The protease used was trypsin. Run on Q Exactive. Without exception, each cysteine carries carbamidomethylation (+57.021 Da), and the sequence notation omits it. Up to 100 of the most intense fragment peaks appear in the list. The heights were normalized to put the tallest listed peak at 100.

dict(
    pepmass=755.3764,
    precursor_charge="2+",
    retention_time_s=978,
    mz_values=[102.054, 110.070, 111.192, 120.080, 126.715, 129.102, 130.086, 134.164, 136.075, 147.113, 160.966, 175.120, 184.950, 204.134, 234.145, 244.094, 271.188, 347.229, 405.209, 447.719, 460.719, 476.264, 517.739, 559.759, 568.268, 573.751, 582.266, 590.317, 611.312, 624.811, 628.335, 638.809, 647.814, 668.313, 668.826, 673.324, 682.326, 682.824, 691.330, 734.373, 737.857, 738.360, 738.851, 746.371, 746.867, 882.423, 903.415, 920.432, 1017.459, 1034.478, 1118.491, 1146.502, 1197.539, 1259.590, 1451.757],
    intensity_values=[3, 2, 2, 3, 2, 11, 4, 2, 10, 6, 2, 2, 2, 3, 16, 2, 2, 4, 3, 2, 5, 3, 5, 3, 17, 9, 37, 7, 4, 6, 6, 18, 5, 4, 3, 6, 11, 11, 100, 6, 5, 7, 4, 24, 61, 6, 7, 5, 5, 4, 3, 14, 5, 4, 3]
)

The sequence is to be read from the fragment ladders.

The uncharged mass of the precursor at m/z 755.3764 (2+) is 1508.738 Da.

The y ladder begins at 19.018 (water plus a proton) and is read from the C-terminus:
y1 147.113: +128.095 = K
y2 234.145: +87.032 = S
y3 347.229: +113.084 = L/I
y4 476.264: +129.035 = E
y5 590.317: +114.053 = N
y7 882.423: +292.106 = a mass that would fit E + Y
y9 1197.539: +315.116 = a mass that would fit E + W
The whole peptide (MH+) lies 312.21 above the last y ion, matching a gap consistent with R + R

b series from the N-terminal end, starting value H+ (1.007):
b? 628.335: +627.328 = residues not identified by this step
b? 920.432: +292.097 = a mass that would fit E + Y
b? 1034.478: +114.046 = N

These singly charged ions give only part of the sequence: (312.21 Da)(315.116 Da)(292.097 Da)NELSK. Read L as L or I.

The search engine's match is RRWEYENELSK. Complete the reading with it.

- RR: calculated 312.202, observed 312.21
- WE: calculated 315.122, observed 315.116
- YE: calculated 292.106, observed 292.097
Peptide mass: 1508.737 Da (calculated).

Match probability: 99%
Fragment ions: imm. E = 102.054, y1-18 = 129.102, y1-17 = 130.086, imm. Y = 136.075, y1 = 147.113, y2 = 234.145, int EN = 244.094, y3 = 347.229, b6(2+) = 460.719, y4 = 476.264, b7(2+) = 517.739, b8-17(2+) = 573.751, b8(2+) = 582.266, y5 = 590.317, b4-17 = 611.312, b4 = 628.335, b9(2+) = 638.809, y10-18(2+) = 668.313, b10-18(2+) = 673.324, b10(2+) = 682.326, b10(2+) 13C = 682.824, p-18(2+) = 746.371, p-17(2+) = 746.867, y7 = 882.423, b6-17 = 903.415, b6 = 920.432, b7-17 = 1017.459, b7 = 1034.478, b8-17 = 1146.502, y9 = 1197.539, b9-17 = 1259.590